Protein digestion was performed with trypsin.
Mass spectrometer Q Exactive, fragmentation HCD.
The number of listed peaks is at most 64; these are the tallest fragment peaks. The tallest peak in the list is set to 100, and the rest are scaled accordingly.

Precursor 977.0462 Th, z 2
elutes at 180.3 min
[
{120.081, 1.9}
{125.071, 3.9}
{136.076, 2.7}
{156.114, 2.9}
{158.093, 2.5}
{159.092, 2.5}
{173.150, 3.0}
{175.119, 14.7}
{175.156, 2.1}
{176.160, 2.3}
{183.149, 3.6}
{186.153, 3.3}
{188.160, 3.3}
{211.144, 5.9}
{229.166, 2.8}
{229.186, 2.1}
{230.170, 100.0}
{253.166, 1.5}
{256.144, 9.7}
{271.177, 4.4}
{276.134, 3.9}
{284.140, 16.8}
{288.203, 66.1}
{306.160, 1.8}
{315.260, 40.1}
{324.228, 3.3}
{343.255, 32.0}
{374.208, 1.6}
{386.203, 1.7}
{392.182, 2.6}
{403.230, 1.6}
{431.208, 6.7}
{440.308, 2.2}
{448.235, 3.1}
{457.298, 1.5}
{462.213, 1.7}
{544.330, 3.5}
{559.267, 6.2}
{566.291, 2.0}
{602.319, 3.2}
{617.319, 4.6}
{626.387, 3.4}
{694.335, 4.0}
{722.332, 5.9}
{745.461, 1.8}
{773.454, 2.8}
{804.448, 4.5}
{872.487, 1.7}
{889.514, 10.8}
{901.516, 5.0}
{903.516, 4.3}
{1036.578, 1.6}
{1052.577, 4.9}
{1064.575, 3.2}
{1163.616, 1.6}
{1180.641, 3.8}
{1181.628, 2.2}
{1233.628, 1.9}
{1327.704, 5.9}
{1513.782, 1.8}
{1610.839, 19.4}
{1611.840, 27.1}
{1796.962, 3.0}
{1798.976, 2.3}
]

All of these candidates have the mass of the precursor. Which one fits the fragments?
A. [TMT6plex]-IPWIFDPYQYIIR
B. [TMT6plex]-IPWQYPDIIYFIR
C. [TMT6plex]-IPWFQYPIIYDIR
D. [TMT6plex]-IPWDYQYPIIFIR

Answer: C

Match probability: 0.99
Peak annotations: y1 (175.12); y2 (288.20); y3 (403.23); y4 (566.29); y7 (889.51); y8 (1052.58); y9 (1180.64); y10 (1327.70); y11 (1513.78); y12 (1610.84); b1 (343.26); b2 (440.31); b3 (626.39); b4 (773.45); b5 (901.52); b6 (1064.58); y1-NH3 (158.09); y2-NH3 (271.18); y3-NH3 (386.20); y7-NH3 (872.49); y9-NH3 (1163.62); a1 (315.26); a4 (745.46); a6 (1036.58); int PI-CO (183.15); int PI (211.14); int PW-CO (256.14); int FQ (276.13); int PW (284.14); int PII (324.23); int YPI (374.21); int IYD (392.18); int PWF (431.21); int WFQ (462.21); int PWFQ (559.27); int PIIYD (602.32); int PWFQY (722.33); immonium F (120.08); immonium Y (136.08); immonium W (159.09); intact tag (230.17); y12 iso1 (1611.84)